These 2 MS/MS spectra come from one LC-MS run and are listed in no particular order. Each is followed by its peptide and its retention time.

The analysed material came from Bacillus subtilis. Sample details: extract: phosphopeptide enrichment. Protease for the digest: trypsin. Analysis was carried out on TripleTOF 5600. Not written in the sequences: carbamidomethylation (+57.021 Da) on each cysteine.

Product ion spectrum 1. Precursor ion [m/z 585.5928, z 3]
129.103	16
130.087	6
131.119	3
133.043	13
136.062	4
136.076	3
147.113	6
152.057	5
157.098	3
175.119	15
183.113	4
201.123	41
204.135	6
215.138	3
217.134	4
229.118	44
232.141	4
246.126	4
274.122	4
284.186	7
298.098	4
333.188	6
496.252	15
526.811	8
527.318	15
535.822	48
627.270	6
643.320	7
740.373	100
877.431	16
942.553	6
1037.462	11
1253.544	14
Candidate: VEICSECHPFYTGR (confidence 0.99)
Ions assigned:
m/z 133.043: imm C(cam)
m/z 136.076: imm Y
m/z 175.119: y1
m/z 201.123: a2
m/z 229.118: b2
m/z 232.141: y2
m/z 246.126: internal-IC-CO
m/z 274.122: internal-IC
m/z 298.098: internal-CH
m/z 333.188: y3
m/z 496.252: y4
m/z 627.270: y10 2+
m/z 643.320: y5
m/z 740.373: y6
m/z 877.431: y7
m/z 1037.462: y8
m/z 1253.544: y10
Retention time: 44.3 min

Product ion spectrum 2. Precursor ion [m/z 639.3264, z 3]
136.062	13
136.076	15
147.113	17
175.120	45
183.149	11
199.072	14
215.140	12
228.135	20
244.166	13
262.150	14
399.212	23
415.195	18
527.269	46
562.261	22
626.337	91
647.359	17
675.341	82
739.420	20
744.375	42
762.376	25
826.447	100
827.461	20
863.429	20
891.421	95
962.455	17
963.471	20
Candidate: REEFLSEAQSLVQHSR (confidence 0.99)
Ions assigned:
m/z 175.120: y1
m/z 228.135: internal-VQ
m/z 262.150: y2
m/z 399.212: y3
m/z 415.195: b3
m/z 527.269: y4
m/z 562.261: b4
m/z 626.337: y5
m/z 675.341: b5
m/z 739.420: y6
m/z 744.375: b6-H2O
m/z 762.376: b6
m/z 826.447: y7
m/z 863.429: a7
m/z 891.421: b7
m/z 962.455: b8
Retention time: 54.7 min